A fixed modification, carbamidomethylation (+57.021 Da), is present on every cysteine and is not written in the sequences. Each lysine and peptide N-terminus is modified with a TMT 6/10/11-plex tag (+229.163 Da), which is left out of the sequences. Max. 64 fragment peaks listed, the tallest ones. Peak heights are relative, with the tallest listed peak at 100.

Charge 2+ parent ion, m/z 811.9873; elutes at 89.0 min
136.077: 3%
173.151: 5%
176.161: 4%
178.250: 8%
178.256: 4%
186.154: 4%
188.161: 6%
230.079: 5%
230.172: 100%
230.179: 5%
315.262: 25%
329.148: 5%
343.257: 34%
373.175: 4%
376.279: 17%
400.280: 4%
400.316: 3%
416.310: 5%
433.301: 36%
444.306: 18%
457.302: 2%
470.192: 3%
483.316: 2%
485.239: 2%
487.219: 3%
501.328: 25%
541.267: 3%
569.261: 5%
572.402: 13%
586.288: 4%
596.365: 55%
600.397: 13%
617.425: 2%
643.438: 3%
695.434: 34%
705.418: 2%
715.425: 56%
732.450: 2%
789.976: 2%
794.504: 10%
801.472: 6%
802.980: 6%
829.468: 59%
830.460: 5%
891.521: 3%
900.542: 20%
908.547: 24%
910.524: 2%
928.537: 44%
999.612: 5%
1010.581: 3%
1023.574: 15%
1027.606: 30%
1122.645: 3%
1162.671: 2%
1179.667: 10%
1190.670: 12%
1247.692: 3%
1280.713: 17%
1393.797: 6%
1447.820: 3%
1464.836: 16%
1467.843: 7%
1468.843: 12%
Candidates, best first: {"LTGVDNVVYGK": "99%"}
Mass error: +9.6 ppm | Backbone bonds with an ion: 10 of 10 | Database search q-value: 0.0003 | Protein match: Cell division protein FtsX (Dhaf_4741, B8FYY4)
Peak assignments: 230.17 tag ion | 829.47 b6 | 715.43 b5 | 596.37 y3 | 928.54 b7 | 433.30 y2 | 343.26 b1 | 695.43 y4 | 1027.61 b8 | 315.26 a1 | 501.33 b3 | 908.55 y6 | 900.54 a7 | 444.31 b2 | 376.28 y1 | 1280.71 y10 | 1023.57 y7 | 600.40 b4 | 572.40 a4 | 1190.67 b9 | 794.50 y5 | 1179.67 y9 | 801.47 a6 | 802.98 p-H2O(2+) | 329.15 internal VDN | 416.31 a2 | 999.61 a8 | 230.08 internal DN | 373.18 internal TGVD | 891.52 y6-NH3 | 1247.69 b10 | 1122.65 y8 | 1010.58 b8-NH3 | 136.08 imm(Y) | 1162.67 a9 | 910.52 b7-H2O | 483.32 b3-H2O

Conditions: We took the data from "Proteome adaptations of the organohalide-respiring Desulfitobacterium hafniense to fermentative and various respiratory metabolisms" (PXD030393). Species sampled: Desulfitobacterium hafniense DCB-2. The digesting enzyme was trypsin. How were the spectra acquired? On Orbitrap Fusion Lumos, using HCD.